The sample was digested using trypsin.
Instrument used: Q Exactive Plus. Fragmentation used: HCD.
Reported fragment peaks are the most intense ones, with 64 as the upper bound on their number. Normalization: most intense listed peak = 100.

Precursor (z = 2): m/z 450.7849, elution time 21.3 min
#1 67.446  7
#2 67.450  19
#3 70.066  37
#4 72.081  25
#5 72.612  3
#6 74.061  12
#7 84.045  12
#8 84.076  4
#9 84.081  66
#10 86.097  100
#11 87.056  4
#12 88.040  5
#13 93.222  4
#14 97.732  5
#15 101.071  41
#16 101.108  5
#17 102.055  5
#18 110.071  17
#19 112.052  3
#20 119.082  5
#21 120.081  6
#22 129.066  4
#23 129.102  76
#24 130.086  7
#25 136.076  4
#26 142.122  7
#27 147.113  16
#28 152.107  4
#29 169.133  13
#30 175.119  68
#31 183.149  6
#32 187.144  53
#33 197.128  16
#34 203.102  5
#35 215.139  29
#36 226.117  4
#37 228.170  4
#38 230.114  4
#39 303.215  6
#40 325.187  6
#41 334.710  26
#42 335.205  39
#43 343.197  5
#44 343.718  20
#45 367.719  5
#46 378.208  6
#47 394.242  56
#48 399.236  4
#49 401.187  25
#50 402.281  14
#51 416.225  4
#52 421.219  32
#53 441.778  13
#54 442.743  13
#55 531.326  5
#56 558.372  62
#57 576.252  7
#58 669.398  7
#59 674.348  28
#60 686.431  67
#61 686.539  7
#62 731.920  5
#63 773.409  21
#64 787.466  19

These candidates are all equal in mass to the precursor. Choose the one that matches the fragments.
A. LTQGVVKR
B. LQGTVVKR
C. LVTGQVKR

Best fit: A
Matching the b and y ions to the spectrum gives 9 for A, 5 for B and 5 for C.

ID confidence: 99%
Peaks accounted for: V immonium (72.081), T immonium (74.061), Q-NH3 immonium (84.045), K-NH3 immonium (84.081), L/I immonium (86.097), Q immonium (101.071), K immonium (101.108), y1 (175.119), a2 (187.144), b2-H2O (197.128), b2 (215.139), internal VK (228.170), internal TQ (230.114), y2 (303.215), b3-H2O (325.187), y6-NH3++ (335.205), b3 (343.197), y6++ (343.718), y7++ (394.242), y3 (402.281), precursor-H2O++ (441.778), y5 (558.372), y6-NH3 (669.398), y6 (686.431)